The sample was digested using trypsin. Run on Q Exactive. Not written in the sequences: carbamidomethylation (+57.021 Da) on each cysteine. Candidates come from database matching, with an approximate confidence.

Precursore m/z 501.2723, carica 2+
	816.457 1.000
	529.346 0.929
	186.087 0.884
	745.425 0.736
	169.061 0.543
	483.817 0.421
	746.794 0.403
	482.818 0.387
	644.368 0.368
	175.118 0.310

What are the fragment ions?
175.118 = y1+; 529.346 = y4+; 644.368 = y5+; 745.425 = y6+; 816.457 = y7+; 186.087 = b2+; 169.061 = b2-NH3+

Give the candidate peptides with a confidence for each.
{"GQATDIQIR": "secure, 99%"}

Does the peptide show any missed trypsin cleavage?
None present.

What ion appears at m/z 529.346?
The annotation at m/z 529.346 is y4+, which stands for the last 4 residues (IQIR), charge 1+.

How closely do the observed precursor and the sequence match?
Using the theoretical m/z of 501.2724, one obtains an error of -0.1 ppm.

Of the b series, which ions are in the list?
b2.